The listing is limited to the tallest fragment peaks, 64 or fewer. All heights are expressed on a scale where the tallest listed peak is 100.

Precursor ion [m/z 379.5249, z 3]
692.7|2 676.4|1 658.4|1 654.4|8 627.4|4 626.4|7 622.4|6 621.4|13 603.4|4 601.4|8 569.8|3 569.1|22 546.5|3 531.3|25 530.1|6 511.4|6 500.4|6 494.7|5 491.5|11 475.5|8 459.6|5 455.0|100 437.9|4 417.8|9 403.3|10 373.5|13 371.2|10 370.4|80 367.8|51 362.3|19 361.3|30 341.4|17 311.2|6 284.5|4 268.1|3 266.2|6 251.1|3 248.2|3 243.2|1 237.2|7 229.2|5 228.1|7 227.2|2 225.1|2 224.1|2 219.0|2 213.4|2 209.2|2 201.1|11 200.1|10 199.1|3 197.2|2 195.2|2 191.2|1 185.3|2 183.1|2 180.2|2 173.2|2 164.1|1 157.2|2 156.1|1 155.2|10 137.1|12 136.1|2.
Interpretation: HMADNISNVK(+8)
P(correct): 0.80
Annotation:
137.1	y1-H2O
155.2	y1
284.5	y5^2
341.4	b6^2 or y6^2
367.8	y3
373.5	p-H2O^3
455.0	y4 or b4
569.1	b5

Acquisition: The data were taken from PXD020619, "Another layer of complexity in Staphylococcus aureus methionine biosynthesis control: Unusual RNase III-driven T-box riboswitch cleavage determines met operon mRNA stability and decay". Species of origin: Staphylococcus aureus subsp. aureus str. Newman. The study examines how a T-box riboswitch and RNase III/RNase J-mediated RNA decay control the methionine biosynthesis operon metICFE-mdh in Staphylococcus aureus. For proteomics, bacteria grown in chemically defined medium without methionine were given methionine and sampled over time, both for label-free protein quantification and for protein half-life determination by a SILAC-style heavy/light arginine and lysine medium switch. Sample conditions: strain: Newman; material: cells; medium: chemically defined medium without methionine; treatment: methionine addition after methionine deprivation; dose: 10 mM methionine. enzyme=trypsin. Low-resolution MS/MS; allow 0.5 m/z on fragment masses.